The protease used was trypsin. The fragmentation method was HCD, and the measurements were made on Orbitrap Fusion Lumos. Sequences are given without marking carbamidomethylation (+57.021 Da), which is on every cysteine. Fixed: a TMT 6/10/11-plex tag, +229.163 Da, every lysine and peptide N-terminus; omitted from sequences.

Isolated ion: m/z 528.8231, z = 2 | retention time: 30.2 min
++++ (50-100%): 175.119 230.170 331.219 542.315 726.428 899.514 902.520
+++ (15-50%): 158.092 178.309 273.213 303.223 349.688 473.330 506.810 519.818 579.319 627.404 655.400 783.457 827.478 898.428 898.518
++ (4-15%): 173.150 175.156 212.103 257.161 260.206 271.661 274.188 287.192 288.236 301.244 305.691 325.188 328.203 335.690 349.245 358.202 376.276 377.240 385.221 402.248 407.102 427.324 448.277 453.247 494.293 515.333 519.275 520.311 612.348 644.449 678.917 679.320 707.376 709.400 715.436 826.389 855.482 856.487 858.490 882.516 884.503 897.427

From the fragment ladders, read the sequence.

A neutral mass of 1055.632 Da follows from the precursor at m/z 528.8231 with charge 2+.

From the C-terminus, the y series, with water plus one proton (19.018) as its origin:
y1 175.119: +156.101 = R
y2 274.188: +99.069 = V
y3 402.248: +128.060 = Q
y4 515.333: +113.085 = L/I
y6 726.428: +211.095 = a gap that fits N + P (order open)
What is left from the last y ion to MH+: 330.21 = T with the terminal +229.16

b series, read from the N-terminus, beginning at a proton (1.007):
b1 331.219: +330.212 = T with the terminal +229.16
b3 542.315: +211.096 = a gap that fits N + P (order open)
b4 655.400: +113.085 = L/I
b5 783.457: +128.057 = Q
What is left from the last b ion to MH+ less water: 255.17 = a gap that fits R + V (order open)

Result: T<gap 211.096>LQVR, incomplete where a mass is shown. Mass does not tell L from I, so L stands for either.

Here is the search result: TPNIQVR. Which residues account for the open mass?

211.096 Da is PN, whose residues add up to 211.096.
The peptide's calculated mass is 1055.629 Da.

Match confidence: 99%
Peak annotations:
y1-NH3	158.092
y1	175.119
whole tag	230.170
y2-NH3	257.161
y2	274.188
a1	303.223
internal PNI	325.188
b1	331.219
y3-NH3	385.221
y3	402.248
internal PNIQ	453.247
y4	515.333
p-H2O^2	519.818
p-NH3^2	520.311
b3	542.315
y5-NH3	612.348
a4	627.404
b4	655.400
y6-NH3	709.400
y6	726.428
b5	783.457